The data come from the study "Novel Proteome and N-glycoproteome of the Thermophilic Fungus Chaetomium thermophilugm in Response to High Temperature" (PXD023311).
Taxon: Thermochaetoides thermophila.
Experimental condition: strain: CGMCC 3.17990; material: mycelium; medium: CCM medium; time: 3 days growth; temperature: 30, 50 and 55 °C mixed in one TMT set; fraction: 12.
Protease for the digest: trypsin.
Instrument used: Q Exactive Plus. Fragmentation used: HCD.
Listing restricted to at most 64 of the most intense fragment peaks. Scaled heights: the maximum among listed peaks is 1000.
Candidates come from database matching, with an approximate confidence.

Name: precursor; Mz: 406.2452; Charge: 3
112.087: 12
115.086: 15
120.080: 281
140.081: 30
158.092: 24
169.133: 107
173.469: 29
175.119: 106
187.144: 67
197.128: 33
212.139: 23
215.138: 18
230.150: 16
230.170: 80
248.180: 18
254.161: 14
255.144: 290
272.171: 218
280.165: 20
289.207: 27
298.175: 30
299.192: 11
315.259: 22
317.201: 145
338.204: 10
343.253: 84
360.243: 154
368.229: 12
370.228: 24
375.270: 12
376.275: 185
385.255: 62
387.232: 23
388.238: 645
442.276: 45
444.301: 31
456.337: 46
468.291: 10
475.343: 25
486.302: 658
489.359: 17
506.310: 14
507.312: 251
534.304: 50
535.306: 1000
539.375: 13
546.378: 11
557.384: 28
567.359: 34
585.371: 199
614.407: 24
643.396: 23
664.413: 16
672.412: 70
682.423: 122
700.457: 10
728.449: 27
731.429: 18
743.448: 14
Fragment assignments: 175.12 is y1 +R; 272.17 is y2 +P; 385.26 is y3 +I; 486.30 is y4 +T; 585.37 is y5 +V; 682.42 is y6 +P; 317.20 is b1 +(tmt)-S; 388.24 is b2 +A; 535.31 is b3 +F; 731.43 is b5 +PV; 158.09 is y1-NH3; 254.16 is y2-H2O; 255.14 is y2-NH3; 368.23 is y3-NH3; 468.29 is y4-H2O; 567.36 is y5-H2O; 664.41 is y6-H2O; 370.23 is b2-H2O; 289.21 is a1; 360.24 is a2; 507.31 is a3; 169.13 is int PV-CO; 187.14 is int TI-CO; 197.13 is int PV; 215.14 is int TI; 280.17 is int PVT-H2O; 298.18 is int PVT; 112.09 is R-NH3 immonium; 120.08 is F immonium; 230.17 is intact tag
Possible identities:
1. (tmt)-SAFPVTIPR (99%)
Elemental formula: C54[13C]4H94N13[15N]O14; Calculated monoisotopic mass: 1215.7178 Da; Protein: lytic cellulose monooxygenase (C4-dehydrogenating) (CTHT_0007530, G0RYQ6); Residues: 135-143; Species: Chaetomium thermophilum; Neutral mass: 1215.714 Da; Order not shown by the fragments: none